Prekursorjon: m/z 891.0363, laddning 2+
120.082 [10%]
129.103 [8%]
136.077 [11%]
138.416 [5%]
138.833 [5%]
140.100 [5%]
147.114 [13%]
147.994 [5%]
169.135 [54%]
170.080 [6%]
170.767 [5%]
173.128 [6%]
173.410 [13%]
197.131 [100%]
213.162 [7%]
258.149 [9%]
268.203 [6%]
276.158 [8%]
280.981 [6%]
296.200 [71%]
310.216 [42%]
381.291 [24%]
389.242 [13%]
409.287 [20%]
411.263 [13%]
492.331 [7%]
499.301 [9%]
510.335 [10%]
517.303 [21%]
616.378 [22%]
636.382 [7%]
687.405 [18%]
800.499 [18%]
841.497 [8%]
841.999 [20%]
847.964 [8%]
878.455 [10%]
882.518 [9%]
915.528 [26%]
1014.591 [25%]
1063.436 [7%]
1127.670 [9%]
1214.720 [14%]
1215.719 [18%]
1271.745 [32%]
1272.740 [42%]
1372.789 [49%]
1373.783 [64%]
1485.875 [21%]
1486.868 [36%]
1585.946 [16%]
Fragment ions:
y1	147.114
y2	276.158
y3	389.242
y4	517.303
y5	616.378
y6	687.405
y7	800.499
y8	915.528
y9	1014.591
y10	1127.670
y11	1214.720
y12	1271.745
y13	1372.789
y14	1485.875
y16++	841.497
b2	197.131
b3	296.200
b4	409.287
b5	510.335
y1-H2O	129.103
y2-H2O	258.149
y4-H2O	499.301
b5-H2O	492.331
b7-H2O	636.382
a2	169.135
a3	268.203
a4	381.291
prec-NH3++	882.518
int VI	213.162
int PVI	310.216
int PVIT	411.263
y11 isotope	1215.719
y12 isotope	1272.740
y13 isotope	1373.783
y14 isotope	1486.868
ID: VPVITGSLVDLAVQLEK (confidence 99%)
Formula: C81H141N19O25
Error: +13.2 ppm
Backbone bonds with an ion: 16 of 16
Measured neutral mass: 1780.058 Da

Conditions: The protein sample was treated with trypsin for digestion. Spectra from Orbitrap Fusion, fragmentation method HCD.